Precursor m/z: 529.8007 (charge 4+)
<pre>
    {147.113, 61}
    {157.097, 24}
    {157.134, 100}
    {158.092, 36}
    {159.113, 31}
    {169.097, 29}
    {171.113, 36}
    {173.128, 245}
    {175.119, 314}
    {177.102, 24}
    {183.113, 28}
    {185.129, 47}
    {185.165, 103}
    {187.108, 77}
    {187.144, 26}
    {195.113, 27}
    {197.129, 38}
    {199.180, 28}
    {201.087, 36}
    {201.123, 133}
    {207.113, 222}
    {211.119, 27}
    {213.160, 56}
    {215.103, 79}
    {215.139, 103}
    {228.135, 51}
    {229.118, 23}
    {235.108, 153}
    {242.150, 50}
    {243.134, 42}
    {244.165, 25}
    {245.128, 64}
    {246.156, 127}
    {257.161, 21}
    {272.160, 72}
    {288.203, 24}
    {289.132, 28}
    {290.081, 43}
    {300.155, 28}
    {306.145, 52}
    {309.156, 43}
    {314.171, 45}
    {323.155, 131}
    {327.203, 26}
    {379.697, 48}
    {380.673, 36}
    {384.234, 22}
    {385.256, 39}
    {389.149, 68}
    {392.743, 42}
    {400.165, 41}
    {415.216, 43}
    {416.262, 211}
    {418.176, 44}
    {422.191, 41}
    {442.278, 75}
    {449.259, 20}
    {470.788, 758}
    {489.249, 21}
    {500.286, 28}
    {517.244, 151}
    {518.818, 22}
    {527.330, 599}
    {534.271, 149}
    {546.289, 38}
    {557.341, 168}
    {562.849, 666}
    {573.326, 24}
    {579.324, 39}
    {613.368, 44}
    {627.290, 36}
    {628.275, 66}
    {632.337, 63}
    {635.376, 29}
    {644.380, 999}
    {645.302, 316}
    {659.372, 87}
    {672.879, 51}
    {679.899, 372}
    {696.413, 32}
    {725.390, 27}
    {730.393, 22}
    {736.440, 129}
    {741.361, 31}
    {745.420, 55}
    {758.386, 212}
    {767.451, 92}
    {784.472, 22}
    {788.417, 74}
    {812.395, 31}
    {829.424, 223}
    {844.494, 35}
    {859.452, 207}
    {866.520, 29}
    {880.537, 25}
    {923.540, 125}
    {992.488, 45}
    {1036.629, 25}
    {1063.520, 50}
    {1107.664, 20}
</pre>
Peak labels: 175.119 -> y1 +R, 557.341 -> y5, 784.472 -> y7 +AR, 392.743 -> y7^2, 442.278 -> y8^2 +V, 470.788 -> y9^2 +G, 527.330 -> y10^2 +I, 562.849 -> y11^2 +A, 644.380 -> y12^2 +Y, 679.899 -> y13^2 +A, 736.440 -> y14^2 +L, 289.132 -> b2 +KC(cam), 418.176 -> b3 +E, 517.244 -> b4 +V, 645.302 -> b5 +Q, 323.155 -> b5^2, 758.386 -> b6 +L, 379.697 -> b6^2, 829.424 -> b7 +A, 415.216 -> b7^2, 992.488 -> b8 +Y, 1063.520 -> b9 +A, 158.092 -> y1-17, 257.161 -> y2-17, 696.413 -> y6-17, 767.451 -> y7-17, 866.520 -> y8-17, 923.540 -> y9-17, 1036.629 -> y10-17, 518.818 -> y10-17^2, 1107.664 -> y11-17, 635.376 -> y12-18^2, 400.165 -> b3-18, 627.290 -> b5-18, 628.275 -> b5-17, 741.361 -> b6-17, 812.395 -> b7-17, 489.249 -> a4, 730.393 -> a6, 157.097 -> GV internal, 157.134 -> LA-28 internal, 159.113 -> VS-28 internal, 169.097 -> VS-18 internal, 171.113 -> IG internal, 185.129 -> LA internal, 187.108 -> VS internal, 197.129 -> PV internal, 201.123 -> EV-28 internal, 207.113 -> AY-28 internal, 228.135 -> VQ internal, 229.118 -> EV internal, 235.108 -> AY internal, 242.150 -> QL internal, 290.081 -> C(cam)E internal, 306.145 -> AYA internal, 384.234 -> GVAR internal, 389.149 -> C(cam)EV internal
Leading candidate: KC(cam)EVQLAYAIGVARPVSVR
Confidence in the match: almost certain
Calculated monoisotopic mass: 2115.1623 Da
Mass error: +5.4 ppm
Share of listed intensity explained: 74%
Residues whose order the peaks leave open: K1-C2, A13-R14, P15-V18

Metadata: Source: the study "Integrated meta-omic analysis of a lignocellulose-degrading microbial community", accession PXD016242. Conditions of this sample: organism: SEM1b microbial consortium (Ruminiclostridium thermocellum, Coprothermobacter proteolyticus, Methanothermobacter thermautotrophicus and others); material: cells from culture; medium: spruce cellulose medium; time: 23 h. Protein cleavage by trypsin. Data were collected with HCD fragmentation on Q Exactive.